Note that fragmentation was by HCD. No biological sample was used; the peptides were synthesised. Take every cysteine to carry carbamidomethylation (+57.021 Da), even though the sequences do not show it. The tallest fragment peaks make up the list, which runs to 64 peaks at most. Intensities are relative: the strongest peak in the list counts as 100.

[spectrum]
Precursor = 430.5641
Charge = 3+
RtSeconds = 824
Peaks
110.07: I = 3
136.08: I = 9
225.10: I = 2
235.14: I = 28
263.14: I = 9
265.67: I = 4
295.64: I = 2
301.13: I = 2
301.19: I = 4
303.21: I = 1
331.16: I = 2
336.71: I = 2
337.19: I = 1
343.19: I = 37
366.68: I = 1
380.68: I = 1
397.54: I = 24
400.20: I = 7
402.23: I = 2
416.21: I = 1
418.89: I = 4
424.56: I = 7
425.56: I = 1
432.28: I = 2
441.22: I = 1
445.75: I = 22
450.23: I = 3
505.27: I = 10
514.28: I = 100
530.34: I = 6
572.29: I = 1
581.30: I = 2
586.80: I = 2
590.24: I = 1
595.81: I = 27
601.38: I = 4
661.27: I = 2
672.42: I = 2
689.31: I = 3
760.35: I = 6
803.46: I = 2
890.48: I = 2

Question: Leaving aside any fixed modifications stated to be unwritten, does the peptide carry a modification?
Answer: No.

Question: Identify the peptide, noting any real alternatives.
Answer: VYHSMAAVQRK
Reliability: 0.99
Runners-up: n/a

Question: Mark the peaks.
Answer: {"110.07": "Imm-H", "136.08": "Imm-Y", "225.10": "int. HS", "235.14": "a2", "263.14": "b2", "265.67": "y4++", "301.13": "int. YH", "301.19": "y5++", "303.21": "y2", "336.71": "y6++", "343.19": "y9+++", "380.68": "b7++", "397.54": "y10+++", "400.20": "b3", "402.23": "y7++", "424.56": "precursor-H2O+++", "445.75": "y8++", "505.27": "y9-H2O++", "514.28": "y9++", "530.34": "y4", "572.29": "b10++", "586.80": "y10-H2O++", "595.81": "y10++", "601.38": "y5", "672.42": "y6", "689.31": "b6", "760.35": "b7", "803.46": "y7", "890.48": "y8"}